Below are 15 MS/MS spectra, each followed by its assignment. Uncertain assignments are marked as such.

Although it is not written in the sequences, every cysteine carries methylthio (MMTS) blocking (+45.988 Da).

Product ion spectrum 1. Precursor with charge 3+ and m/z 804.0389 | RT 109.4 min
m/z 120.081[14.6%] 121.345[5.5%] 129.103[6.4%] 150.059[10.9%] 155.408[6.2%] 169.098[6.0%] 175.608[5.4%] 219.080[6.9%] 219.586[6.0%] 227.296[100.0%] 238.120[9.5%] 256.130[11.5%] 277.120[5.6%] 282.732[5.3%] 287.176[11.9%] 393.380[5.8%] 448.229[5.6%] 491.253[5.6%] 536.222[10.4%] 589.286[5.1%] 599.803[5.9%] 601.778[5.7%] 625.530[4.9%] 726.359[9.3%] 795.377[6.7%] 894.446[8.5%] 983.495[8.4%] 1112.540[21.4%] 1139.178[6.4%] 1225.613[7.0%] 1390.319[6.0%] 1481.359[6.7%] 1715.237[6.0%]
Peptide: none found

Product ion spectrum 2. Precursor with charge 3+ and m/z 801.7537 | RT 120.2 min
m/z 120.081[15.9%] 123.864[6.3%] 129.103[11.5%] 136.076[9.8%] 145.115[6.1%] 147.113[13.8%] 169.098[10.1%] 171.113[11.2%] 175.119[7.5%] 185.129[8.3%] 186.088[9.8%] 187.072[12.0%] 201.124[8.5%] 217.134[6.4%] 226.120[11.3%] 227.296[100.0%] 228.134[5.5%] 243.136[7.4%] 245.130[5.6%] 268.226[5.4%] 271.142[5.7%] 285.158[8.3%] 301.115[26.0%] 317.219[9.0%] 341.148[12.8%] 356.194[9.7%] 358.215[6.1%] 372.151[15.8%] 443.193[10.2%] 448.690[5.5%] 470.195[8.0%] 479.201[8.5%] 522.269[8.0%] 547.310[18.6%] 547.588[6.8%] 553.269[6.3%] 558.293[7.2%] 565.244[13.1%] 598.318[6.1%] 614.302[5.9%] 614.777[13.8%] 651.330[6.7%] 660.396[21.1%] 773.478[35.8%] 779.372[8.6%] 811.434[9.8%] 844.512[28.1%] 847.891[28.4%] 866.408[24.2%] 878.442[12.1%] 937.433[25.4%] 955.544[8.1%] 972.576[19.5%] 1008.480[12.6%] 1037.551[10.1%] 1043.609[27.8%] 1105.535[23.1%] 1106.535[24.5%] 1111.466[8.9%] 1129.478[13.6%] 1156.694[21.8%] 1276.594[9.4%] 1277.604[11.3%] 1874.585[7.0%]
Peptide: no confident match

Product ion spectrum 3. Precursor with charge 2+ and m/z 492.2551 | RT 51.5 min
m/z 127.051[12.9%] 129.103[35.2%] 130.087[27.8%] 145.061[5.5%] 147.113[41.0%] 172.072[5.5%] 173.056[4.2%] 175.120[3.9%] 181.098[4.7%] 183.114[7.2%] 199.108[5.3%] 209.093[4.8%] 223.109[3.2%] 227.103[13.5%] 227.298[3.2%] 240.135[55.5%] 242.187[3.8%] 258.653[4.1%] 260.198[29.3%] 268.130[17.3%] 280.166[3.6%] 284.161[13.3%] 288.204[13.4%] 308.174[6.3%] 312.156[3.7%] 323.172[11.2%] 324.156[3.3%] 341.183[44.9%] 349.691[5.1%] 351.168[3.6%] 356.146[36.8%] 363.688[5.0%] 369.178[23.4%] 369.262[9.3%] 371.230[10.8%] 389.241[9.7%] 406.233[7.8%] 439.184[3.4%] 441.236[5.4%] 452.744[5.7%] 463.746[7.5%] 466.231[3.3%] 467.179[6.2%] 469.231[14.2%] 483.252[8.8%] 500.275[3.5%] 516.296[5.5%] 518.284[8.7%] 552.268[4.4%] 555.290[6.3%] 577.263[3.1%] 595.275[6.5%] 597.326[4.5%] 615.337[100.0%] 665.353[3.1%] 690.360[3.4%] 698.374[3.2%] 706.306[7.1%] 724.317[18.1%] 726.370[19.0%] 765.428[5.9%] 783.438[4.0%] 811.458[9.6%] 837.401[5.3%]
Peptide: KSYSEELK - 0.75
Annotation:
m/z 127.051[12.9%][none] 129.103[35.2%][y1-H2O] 130.087[27.8%][y1-NH3] 145.061[5.5%][none] 147.113[41.0%][y1] 172.072[5.5%][none] 173.056[4.2%][none] 175.120[3.9%][none] 181.098[4.7%][none] 183.114[7.2%][none] 199.108[5.3%][b2-NH3] 209.093[4.8%][none] 223.109[3.2%][none] 227.103[13.5%][none] 227.298[3.2%][none] 240.135[55.5%][none] 242.187[3.8%][y2-H2O] 258.653[4.1%][none] 260.198[29.3%][y2] 268.130[17.3%][none] 280.166[3.6%][none] 284.161[13.3%][none] 288.204[13.4%][none] 308.174[6.3%][none] 312.156[3.7%][none] 323.172[11.2%][none] 324.156[3.3%][none] 341.183[44.9%][none] 349.691[5.1%][none] 351.168[3.6%][none] 356.146[36.8%][none] 363.688[5.0%][none] 369.178[23.4%][none] 369.262[9.3%][none] 371.230[10.8%][y3-H2O] 389.241[9.7%][y3] 406.233[7.8%][none] 439.184[3.4%][none] 441.236[5.4%][none] 452.744[5.7%][none] 463.746[7.5%][none] 466.231[3.3%][b4] 467.179[6.2%][int SYSE] 469.231[14.2%][none] 483.252[8.8%][prec-H2O 2+] 500.275[3.5%][y4-H2O] 516.296[5.5%][none] 518.284[8.7%][y4] 552.268[4.4%][none] 555.290[6.3%][none] 577.263[3.1%][b5-H2O] 595.275[6.5%][b5] 597.326[4.5%][none] 615.337[100.0%][none] 665.353[3.1%][none] 690.360[3.4%][none] 698.374[3.2%][none] 706.306[7.1%][b6-H2O] 724.317[18.1%][b6] 726.370[19.0%][none] 765.428[5.9%][none] 783.438[4.0%][none] 811.458[9.6%][none] 837.401[5.3%][b7]

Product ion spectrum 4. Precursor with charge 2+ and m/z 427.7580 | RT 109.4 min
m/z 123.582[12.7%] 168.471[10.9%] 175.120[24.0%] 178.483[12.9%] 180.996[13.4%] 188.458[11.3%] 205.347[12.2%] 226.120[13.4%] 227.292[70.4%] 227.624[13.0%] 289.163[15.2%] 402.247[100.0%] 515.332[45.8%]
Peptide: [Acetyl]-SLPLLNR - 0.85
Annotation:
m/z 123.582[12.7%][none] 168.471[10.9%][none] 175.120[24.0%][y1] 178.483[12.9%][none] 180.996[13.4%][none] 188.458[11.3%][none] 205.347[12.2%][none] 226.120[13.4%][none] 227.292[70.4%][none] 227.624[13.0%][none] 289.163[15.2%][y2] 402.247[100.0%][y3] 515.332[45.8%][y4]

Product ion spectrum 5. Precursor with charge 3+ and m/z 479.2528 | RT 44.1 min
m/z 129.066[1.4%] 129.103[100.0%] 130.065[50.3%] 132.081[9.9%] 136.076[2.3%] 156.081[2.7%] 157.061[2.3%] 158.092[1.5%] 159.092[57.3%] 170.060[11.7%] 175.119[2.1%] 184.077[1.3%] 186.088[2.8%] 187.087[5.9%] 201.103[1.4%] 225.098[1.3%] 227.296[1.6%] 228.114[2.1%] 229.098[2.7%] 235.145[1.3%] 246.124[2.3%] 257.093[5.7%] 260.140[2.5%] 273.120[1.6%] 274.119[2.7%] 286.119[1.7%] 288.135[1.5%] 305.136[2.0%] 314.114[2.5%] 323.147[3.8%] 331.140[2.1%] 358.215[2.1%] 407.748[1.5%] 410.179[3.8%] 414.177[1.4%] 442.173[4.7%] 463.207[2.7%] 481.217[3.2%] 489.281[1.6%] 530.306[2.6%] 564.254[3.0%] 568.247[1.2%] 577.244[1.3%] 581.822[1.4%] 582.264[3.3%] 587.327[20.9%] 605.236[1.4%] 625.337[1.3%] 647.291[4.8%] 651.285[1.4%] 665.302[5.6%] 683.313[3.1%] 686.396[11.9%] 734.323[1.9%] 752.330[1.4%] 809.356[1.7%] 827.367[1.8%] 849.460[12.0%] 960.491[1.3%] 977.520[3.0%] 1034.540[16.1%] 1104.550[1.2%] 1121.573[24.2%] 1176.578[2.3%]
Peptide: unassigned

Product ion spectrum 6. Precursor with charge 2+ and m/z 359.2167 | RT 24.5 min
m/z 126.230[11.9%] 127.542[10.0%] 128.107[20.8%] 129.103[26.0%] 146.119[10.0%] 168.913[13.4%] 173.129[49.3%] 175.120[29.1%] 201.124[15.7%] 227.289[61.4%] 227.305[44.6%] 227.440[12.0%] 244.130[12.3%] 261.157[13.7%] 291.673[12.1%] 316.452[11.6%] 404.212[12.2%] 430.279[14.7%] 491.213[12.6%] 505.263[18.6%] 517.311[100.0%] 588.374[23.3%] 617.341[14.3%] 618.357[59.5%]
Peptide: VTSGVVR - 0.85
Annotation:
m/z 126.230[11.9%][none] 127.542[10.0%][none] 128.107[20.8%][none] 129.103[26.0%][none] 146.119[10.0%][none] 168.913[13.4%][none] 173.129[49.3%][a2] 175.120[29.1%][y1] 201.124[15.7%][b2] 227.289[61.4%][none] 227.305[44.6%][none] 227.440[12.0%][none] 244.130[12.3%][int SGV] 261.157[13.7%][none] 291.673[12.1%][none] 316.452[11.6%][none] 404.212[12.2%][none] 430.279[14.7%][y4] 491.213[12.6%][none] 505.263[18.6%][none] 517.311[100.0%][y5] 588.374[23.3%][none] 617.341[14.3%][none] 618.357[59.5%][y6]

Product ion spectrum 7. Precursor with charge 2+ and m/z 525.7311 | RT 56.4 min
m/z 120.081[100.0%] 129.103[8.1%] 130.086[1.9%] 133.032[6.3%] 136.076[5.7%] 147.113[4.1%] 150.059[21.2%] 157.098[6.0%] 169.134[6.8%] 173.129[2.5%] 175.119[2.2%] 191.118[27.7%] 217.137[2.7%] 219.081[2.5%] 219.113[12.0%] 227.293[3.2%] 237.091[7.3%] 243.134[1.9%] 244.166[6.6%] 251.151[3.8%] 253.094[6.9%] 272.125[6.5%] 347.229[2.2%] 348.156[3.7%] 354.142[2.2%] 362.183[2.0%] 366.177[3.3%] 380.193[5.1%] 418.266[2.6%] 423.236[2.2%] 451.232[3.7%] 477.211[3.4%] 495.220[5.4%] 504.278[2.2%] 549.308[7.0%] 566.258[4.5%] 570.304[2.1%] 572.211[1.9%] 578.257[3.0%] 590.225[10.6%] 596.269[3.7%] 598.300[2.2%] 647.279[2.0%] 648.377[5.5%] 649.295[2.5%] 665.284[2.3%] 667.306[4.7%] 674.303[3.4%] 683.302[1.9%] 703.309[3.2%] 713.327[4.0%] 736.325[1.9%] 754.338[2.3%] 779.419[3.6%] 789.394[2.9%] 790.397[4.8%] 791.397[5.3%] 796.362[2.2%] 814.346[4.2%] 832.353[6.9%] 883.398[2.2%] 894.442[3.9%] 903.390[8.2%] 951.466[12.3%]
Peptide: no reliable match

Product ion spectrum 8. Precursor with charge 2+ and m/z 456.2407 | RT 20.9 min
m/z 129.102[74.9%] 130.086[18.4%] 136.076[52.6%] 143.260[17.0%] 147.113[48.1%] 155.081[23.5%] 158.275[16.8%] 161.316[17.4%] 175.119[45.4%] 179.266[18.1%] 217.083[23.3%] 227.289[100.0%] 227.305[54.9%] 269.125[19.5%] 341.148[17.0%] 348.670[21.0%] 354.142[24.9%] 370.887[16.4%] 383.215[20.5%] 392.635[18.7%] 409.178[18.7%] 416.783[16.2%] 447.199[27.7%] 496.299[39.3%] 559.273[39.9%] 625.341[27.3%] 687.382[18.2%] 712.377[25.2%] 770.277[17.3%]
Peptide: not identified

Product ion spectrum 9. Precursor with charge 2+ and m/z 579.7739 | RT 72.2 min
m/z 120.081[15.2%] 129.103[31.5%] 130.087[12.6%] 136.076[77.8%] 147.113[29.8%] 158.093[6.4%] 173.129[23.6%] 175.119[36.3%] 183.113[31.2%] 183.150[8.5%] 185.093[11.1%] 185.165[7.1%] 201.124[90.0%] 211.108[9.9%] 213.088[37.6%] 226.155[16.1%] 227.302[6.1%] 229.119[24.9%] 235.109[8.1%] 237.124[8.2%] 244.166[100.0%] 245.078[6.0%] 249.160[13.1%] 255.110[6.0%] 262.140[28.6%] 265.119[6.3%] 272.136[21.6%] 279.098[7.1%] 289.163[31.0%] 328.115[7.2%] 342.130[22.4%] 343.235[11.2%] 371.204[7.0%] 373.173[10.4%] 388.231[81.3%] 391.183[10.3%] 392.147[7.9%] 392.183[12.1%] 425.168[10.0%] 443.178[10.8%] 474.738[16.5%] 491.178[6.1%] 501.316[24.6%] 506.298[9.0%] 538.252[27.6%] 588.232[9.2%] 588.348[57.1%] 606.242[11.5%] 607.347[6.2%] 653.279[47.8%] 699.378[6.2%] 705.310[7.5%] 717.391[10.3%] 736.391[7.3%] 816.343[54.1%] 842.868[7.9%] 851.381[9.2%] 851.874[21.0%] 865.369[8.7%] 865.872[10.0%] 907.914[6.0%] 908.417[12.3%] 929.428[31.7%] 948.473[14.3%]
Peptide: unknown

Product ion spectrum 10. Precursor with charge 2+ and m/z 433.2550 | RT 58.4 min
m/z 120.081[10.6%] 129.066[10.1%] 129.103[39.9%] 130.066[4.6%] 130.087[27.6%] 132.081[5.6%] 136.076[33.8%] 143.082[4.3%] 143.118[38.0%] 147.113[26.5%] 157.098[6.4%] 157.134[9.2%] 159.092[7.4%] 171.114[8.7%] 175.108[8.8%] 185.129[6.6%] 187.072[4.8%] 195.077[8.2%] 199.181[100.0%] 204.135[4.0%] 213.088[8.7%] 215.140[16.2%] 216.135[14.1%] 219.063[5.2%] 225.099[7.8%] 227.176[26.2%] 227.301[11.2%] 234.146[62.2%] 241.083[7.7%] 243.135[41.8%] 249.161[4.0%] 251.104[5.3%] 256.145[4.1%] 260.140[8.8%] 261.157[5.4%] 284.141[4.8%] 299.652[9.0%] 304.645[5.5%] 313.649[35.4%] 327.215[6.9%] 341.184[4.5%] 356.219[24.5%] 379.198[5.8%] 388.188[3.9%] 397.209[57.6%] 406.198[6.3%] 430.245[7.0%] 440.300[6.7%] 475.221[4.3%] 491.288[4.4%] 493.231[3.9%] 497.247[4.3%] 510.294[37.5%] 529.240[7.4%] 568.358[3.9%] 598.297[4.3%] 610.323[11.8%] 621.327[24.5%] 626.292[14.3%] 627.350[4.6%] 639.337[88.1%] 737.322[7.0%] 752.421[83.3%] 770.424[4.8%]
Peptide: ILELYSK - 0.95
Annotation:
m/z 120.081[10.6%][none] 129.066[10.1%][none] 129.103[39.9%][y1-H2O] 130.066[4.6%][none] 130.087[27.6%][y1-NH3] 132.081[5.6%][none] 136.076[33.8%][immonium Y] 143.082[4.3%][none] 143.118[38.0%][none] 147.113[26.5%][y1] 157.098[6.4%][none] 157.134[9.2%][none] 159.092[7.4%][none] 171.114[8.7%][none] 175.108[8.8%][none] 185.129[6.6%][none] 187.072[4.8%][none] 195.077[8.2%][none] 199.181[100.0%][a2] 204.135[4.0%][none] 213.088[8.7%][none] 215.140[16.2%][int LE-CO] 216.135[14.1%][y2-H2O] 219.063[5.2%][none] 225.099[7.8%][none] 227.176[26.2%][b2] 227.301[11.2%][none] 234.146[62.2%][y2] 241.083[7.7%][none] 243.135[41.8%][int LE] 249.161[4.0%][none] 251.104[5.3%][int YS] 256.145[4.1%][none] 260.140[8.8%][none] 261.157[5.4%][none] 284.141[4.8%][none] 299.652[9.0%][none] 304.645[5.5%][none] 313.649[35.4%][none] 327.215[6.9%][none] 341.184[4.5%][none] 356.219[24.5%][b3] 379.198[5.8%][y3-H2O] 388.188[3.9%][int ELY-H2O] 397.209[57.6%][y3] 406.198[6.3%][int ELY] 430.245[7.0%][none] 440.300[6.7%][none] 475.221[4.3%][none] 491.288[4.4%][none] 493.231[3.9%][int ELYS] 497.247[4.3%][none] 510.294[37.5%][y4] 529.240[7.4%][none] 568.358[3.9%][none] 598.297[4.3%][none] 610.323[11.8%][none] 621.327[24.5%][y5-H2O] 626.292[14.3%][none] 627.350[4.6%][none] 639.337[88.1%][y5] 737.322[7.0%][none] 752.421[83.3%][y6] 770.424[4.8%][none]

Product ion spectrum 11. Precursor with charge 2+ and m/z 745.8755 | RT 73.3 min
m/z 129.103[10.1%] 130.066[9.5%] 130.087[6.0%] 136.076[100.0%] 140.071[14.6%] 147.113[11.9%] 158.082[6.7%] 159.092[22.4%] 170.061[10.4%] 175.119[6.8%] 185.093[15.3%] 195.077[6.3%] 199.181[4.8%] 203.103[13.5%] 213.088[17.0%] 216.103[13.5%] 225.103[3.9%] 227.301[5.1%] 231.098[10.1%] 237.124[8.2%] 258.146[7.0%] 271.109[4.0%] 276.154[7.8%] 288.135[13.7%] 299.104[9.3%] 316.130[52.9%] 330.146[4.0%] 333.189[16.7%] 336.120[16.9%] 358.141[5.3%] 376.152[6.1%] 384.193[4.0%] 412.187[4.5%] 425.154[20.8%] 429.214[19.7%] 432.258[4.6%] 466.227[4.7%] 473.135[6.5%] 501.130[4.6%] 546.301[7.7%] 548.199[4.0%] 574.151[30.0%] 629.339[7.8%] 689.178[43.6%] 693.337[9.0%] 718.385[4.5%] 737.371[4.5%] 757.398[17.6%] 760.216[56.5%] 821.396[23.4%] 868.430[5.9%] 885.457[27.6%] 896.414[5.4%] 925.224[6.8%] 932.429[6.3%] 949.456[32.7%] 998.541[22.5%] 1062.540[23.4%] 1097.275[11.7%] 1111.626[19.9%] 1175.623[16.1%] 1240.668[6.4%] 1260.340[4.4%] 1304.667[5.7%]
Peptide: unknown

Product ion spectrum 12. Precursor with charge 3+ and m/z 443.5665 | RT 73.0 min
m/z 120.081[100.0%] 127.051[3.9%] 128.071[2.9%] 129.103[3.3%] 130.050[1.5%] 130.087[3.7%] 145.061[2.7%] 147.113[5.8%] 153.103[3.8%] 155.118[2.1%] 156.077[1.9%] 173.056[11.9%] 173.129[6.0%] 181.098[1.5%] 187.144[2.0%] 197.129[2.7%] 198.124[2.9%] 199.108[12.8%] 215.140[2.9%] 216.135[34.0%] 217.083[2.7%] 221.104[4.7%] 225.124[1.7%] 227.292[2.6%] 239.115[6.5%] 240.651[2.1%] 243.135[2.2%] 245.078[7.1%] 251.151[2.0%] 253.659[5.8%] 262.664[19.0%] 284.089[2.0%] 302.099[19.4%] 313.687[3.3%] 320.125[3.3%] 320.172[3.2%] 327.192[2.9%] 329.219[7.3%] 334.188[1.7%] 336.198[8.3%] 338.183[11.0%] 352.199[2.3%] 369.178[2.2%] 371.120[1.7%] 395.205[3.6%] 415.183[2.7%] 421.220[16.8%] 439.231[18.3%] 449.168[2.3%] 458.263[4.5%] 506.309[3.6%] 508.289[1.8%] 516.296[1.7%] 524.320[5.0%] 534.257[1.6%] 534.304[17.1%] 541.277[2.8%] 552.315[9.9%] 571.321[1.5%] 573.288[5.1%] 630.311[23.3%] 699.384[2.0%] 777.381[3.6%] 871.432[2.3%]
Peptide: no peptide assigned

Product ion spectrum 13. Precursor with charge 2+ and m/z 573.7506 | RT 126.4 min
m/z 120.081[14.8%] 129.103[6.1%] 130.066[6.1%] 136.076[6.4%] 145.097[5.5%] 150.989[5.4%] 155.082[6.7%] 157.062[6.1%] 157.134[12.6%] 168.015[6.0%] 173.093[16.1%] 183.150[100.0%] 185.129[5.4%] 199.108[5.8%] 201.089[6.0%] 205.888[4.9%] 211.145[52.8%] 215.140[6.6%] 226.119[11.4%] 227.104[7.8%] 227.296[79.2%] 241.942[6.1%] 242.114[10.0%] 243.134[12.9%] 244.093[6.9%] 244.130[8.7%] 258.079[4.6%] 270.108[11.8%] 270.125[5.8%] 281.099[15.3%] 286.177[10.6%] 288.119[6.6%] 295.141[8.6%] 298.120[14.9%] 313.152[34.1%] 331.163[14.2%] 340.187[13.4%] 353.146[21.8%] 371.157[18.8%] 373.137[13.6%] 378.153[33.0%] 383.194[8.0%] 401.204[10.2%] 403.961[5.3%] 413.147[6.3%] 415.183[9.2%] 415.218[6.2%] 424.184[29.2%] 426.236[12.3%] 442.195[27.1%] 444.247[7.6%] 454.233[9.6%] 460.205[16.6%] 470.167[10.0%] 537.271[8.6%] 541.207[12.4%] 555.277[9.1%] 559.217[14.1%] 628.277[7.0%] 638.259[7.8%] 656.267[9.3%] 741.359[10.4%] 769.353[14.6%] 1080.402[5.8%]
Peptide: unidentified

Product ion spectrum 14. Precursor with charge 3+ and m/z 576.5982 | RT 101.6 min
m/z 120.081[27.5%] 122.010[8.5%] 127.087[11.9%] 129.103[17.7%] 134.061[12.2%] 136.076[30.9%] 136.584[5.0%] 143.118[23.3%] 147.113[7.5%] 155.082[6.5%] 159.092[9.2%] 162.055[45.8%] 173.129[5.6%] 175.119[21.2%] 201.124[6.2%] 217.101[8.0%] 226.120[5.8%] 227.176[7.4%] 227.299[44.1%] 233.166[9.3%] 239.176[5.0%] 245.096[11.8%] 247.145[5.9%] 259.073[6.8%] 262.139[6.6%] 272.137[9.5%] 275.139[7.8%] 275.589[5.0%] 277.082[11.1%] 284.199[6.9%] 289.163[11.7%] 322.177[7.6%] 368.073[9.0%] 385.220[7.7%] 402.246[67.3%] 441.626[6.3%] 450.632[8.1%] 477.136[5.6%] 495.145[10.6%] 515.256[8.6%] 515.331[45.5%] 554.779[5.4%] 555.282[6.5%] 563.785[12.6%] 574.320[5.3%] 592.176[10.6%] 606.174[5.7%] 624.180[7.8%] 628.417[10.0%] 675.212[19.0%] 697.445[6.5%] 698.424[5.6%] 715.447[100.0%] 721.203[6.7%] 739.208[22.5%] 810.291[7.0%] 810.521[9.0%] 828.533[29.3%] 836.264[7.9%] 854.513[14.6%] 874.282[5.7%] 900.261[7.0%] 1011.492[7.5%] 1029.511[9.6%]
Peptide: not identified

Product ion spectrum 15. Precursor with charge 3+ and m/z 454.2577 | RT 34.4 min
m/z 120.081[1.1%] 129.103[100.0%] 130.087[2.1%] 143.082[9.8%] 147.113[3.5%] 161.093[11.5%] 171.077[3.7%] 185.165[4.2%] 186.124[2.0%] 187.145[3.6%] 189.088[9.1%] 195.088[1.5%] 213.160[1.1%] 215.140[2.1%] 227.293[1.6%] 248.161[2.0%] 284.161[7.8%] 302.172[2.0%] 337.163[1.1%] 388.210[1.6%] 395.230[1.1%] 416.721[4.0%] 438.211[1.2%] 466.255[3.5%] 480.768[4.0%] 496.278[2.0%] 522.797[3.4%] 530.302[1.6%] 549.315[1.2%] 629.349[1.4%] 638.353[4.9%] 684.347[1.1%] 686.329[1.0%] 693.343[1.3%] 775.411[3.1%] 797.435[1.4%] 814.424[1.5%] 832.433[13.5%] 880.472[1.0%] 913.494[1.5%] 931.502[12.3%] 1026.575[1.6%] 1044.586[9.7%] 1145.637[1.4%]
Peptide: no reliable match

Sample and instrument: Sampled organism(s): Arabidopsis thaliana. Proteolytic enzyme: trypsin. These are HCD spectra acquired on Orbitrap Exploris 480.